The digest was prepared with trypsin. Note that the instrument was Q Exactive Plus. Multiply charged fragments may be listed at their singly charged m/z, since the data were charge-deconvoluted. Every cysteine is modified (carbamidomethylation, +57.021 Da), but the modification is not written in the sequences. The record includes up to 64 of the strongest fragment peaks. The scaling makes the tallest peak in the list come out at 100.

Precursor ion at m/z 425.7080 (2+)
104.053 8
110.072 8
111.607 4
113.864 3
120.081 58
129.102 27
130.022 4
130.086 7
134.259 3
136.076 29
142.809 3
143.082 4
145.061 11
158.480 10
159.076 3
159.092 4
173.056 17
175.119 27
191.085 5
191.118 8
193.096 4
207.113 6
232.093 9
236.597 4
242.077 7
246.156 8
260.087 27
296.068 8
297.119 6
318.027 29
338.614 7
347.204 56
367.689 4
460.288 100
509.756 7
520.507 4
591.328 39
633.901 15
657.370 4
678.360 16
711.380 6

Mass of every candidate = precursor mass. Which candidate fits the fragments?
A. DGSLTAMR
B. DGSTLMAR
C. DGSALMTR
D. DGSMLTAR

DGSMLTAR, choice D. Matched b and y fragment ions: 5 for A, 6 for B, 5 for C and 8 for D.

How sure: 0.99
Peak assignments: y1+ +R = 175.119; y2+ +A = 246.156; y3+ +T = 347.204; y4+ +L = 460.288; y5+ +M = 591.328; y6+ +S = 678.360; b2+ +DG = 173.056; b3+ +S = 260.087; b3-H2O+ = 242.077; a2+ = 145.061; a3+ = 232.093; immonium M = 104.053